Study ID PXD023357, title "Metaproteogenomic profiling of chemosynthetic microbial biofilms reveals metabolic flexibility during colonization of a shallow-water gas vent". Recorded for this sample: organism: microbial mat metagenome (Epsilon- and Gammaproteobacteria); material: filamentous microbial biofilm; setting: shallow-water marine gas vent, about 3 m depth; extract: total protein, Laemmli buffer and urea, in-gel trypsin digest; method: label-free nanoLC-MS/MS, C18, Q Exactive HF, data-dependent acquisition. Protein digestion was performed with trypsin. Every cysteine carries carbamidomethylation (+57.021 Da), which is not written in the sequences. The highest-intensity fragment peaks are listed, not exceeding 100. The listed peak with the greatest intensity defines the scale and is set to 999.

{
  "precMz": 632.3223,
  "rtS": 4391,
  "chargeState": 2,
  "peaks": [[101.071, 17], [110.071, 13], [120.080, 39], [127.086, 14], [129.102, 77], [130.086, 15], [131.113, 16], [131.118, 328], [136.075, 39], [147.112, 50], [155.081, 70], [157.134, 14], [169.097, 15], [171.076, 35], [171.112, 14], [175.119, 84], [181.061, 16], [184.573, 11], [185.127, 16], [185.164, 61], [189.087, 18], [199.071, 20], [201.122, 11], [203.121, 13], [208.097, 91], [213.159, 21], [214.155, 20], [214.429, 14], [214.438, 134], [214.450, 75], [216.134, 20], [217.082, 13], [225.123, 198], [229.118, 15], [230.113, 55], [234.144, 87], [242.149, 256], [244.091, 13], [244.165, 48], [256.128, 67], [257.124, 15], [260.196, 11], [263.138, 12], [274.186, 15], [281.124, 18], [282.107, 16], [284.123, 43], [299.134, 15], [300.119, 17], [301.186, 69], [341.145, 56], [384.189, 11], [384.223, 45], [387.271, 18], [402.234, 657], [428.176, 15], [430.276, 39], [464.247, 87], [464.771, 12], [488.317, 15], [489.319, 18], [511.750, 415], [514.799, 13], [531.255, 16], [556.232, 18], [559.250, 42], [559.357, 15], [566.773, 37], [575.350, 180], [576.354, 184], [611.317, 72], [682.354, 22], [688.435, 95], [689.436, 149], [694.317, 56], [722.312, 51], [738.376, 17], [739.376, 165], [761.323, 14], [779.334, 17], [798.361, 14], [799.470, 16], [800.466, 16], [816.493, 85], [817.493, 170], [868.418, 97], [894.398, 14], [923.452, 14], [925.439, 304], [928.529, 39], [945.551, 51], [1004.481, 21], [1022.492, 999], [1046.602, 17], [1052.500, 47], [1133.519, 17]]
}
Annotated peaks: y1 +K (147.112) | y2 +P (244.165) | y3 +G (301.186) | y4 +Y (464.247) | y5 +F (611.317) | y6 +A (682.354) | y7 +G (739.376) | y8 +E (868.418) | y9 +G (925.439) | y10 +P (1022.492) | y10^2 (511.750) | b2 +IQ (242.149) | y1-18 (129.102) | y1-17 (130.086) | y10-18 (1004.481) | y11-17 (1133.519) | y11-18^2 (566.773) | b2-17 (225.123) | a2 (214.155) | int PG-28 (127.086) | int PG (155.081) | int GEG (244.091) | int PGE (284.123) | int PGEG (341.145) | int PGEGAF (559.250) | imm. Q (101.071) | imm. F (120.080) | imm. Y (136.075)
Top hit: IQPGEGAFYGPK (0.50) / LQPGEGAFYGPK (0.50)
The sequence fits with Ile and with Leu.
Measured neutral mass: 1262.630 Da